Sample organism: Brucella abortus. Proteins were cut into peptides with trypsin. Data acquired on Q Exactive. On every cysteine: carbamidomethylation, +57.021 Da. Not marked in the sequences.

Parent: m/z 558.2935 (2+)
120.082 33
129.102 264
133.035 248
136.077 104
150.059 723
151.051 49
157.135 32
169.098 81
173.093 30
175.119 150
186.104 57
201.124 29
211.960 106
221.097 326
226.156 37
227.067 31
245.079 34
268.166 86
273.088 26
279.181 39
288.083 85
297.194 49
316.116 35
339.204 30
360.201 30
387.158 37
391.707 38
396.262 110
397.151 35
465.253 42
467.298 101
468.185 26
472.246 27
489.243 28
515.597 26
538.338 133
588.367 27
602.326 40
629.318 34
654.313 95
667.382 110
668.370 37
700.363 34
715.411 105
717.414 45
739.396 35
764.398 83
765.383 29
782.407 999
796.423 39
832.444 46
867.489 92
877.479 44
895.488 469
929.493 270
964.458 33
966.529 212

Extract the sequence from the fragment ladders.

Neutral precursor mass: 1114.572 Da, from m/z 558.2935 at charge 2+.

b series | from N-terminus | start H+ (1.007):
b2 226.156: +225.149 = a mass that would fit K + P
b3 297.194: +71.038 = A
b4 396.262: +99.068 = V
b5 467.298: +71.036 = A
b6 538.338: +71.040 = A
b7 667.382: +129.044 = E
b8 782.407: +115.025 = D
b9 895.488: +113.081 = L/I
b10 966.529: +71.041 = A
From the final b ion to the whole peptide (MH+ minus water): 131.04 = M

What the steps support is [225.149 Da]AVAAEDLAM; they leave the rest open. Leu and Ile weigh the same, so both are written L.

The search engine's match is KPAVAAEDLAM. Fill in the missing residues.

225.149 Da is KP, whose residues add up to 225.148.
Total: 1114.569 Da calculated, 1114.572 Da from the precursor.

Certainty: 99%
Explained peaks: b8 at 782.407, y1 at 150.059, b9 at 895.488, y2 at 221.097, b10 at 966.529, b6 at 538.338, b7 at 667.382, b4 at 396.262, b5 at 467.298, internal PAV at 268.166, b8-H2O at 764.398, internal PA at 169.098, b3 at 297.194, b9-H2O at 877.479, b3-H2O at 279.181, b8++ at 391.707, b2 at 226.156, internal AED at 316.116, internal ED at 245.079, internal ED-H2O at 227.067, internal PAVA at 339.204, b8-NH3 at 765.383